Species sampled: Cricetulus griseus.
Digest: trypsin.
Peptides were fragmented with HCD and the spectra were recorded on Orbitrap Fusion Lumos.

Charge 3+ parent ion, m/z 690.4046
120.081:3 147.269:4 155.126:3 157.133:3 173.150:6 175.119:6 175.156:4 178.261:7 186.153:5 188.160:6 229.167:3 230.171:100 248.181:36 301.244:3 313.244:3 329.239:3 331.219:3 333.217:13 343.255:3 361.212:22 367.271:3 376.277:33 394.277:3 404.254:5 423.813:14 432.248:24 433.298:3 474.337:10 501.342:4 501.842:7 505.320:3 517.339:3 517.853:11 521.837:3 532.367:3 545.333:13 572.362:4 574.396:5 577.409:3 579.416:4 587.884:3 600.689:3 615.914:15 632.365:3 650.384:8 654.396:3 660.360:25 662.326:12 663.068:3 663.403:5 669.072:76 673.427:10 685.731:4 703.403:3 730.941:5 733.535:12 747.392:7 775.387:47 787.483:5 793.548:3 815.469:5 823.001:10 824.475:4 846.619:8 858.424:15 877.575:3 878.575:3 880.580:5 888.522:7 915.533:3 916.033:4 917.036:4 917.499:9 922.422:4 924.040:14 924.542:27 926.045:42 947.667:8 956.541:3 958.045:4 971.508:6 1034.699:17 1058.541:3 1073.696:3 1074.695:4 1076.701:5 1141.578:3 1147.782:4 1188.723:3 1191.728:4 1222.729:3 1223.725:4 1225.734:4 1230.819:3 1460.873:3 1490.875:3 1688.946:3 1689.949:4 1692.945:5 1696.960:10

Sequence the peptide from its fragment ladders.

The precursor's neutral mass is 2068.192 Da, given m/z 690.4046 and charge 3+.

From a start of water plus a proton (19.018), the y ions read from the C-terminal end:
y1 376.277: +357.259 = K(+229.16)
y2 733.535: +357.258 = K(+229.16)
y3 846.619: +113.084 = L/I
y4 947.667: +101.048 = T
y5 1034.699: +87.032 = S
y6 1147.782: +113.083 = L/I
From the final y ion to the full peptide (MH+): 921.42 = residues left unassigned

Reading from the N-terminal end, the b series starts at a proton (1.007):
b1 361.212: +360.205 = M with the terminal +229.16
b2 432.248: +71.036 = A
b3 545.333: +113.085 = L/I
b4 660.360: +115.027 = D
b5 775.387: +115.027 = D
b6 922.422: +147.035 = M(+15.99)

With a calculated mass of 2068.188 Da, (+229.16)-MALDDM(+15.99)ISTLK(+229.16)K(+229.16) is the matched peptide. Note that the steps do not separate L from I.

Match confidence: firm, 99%
Peak labels: 230.171 [tag ion] | 669.072 [precursor-CH4SO^3] | 775.387 [b5] | 376.277 [y1] | 660.360 [b4] | 432.248 [b2] | 361.212 [b1] | 1034.699 [y5] | 858.424 [b6-CH4SO] | 423.813 [y3^2] | 545.333 [b3] | 333.217 [a1] | 733.535 [y2] | 517.853 [y5^2] | 474.337 [y4^2] | 947.667 [y4] | 846.619 [y3] | 747.392 [a5] | 971.508 [b7-CH4SO] | 574.396 [y6^2] | 404.254 [a2] | 922.422 [b6] | 1147.782 [y6] | 517.339 [a3] | 1460.873 [y9-CH4SO] | 1058.541 [b8-CH4SO] | 632.365 [a4] | 367.271 [y2^2] | 1230.819 [y7-CH4SO]